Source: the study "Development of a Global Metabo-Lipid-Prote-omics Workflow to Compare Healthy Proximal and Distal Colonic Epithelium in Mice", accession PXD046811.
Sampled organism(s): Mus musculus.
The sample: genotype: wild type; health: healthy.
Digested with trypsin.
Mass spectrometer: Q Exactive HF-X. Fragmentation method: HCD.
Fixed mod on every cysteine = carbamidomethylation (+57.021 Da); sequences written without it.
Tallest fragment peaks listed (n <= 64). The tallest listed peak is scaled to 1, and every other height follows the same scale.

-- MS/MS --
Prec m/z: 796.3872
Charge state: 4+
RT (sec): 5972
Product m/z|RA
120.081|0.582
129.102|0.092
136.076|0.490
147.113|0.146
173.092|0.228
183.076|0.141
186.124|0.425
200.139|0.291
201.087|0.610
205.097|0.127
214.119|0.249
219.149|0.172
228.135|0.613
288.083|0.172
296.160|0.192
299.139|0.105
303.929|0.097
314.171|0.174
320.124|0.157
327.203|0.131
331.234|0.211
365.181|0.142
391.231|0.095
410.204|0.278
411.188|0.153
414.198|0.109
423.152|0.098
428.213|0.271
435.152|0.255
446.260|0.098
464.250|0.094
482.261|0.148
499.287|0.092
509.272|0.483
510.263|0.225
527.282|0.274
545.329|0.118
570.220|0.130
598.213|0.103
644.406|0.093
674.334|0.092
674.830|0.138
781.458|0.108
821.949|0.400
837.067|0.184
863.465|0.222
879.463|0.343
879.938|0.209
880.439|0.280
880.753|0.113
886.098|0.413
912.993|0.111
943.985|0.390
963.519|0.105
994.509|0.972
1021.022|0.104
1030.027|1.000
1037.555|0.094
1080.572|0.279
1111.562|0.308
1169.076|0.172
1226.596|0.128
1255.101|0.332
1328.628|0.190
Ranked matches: {"EALNVFGDDYATEDGTGVRDYIHVVDLAK": "99%"}
Mass error: -0.2 ppm
Backbone bonds with an ion: 18 of 28
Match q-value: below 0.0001
Protein's organism: Mus musculus
Order not shown by the fragments: E1-A2, G15-I22, H23-V24, L27-A28
Matched peaks: 120.081: imm. F, 129.102: y(1)-H2O, 136.076: imm. Y, 147.113: y(1), 173.092: a(2), 183.076: b(2)-H2O, 186.124: int. NV-CO, 200.139: y(2)-H2O, 201.087: b(2), 205.097: int. FG, 214.119: int. NV, 228.135: int. LN, 288.083: int. GDD, 296.160: b(3)-H2O, 314.171: b(3), 320.124: int. FGD, 327.203: int. LNV, 331.234: y(3), 391.231: y(7)(2+), 410.204: b(4)-H2O, 411.188: b(4)-NH3, 428.213: b(4), 435.152: int. FGDD, 446.260: y(4), 499.287: a(5), 509.272: b(5)-H2O, 527.282: b(5), 545.329: y(5), 781.458: y(7), 821.949: y(15)(2+), 837.067: y(23)(3+), 879.463: y(16)(2+), 886.098: y(24)(3+), 943.985: y(17)(2+), 994.509: y(18)(2+), 1021.022: y(19)-H2O(2+), 1030.027: y(19)(2+), 1111.562: y(20)(2+), 1169.076: y(21)(2+), 1226.596: y(22)(2+), 1255.101: y(23)(2+), 1328.628: y(24)(2+)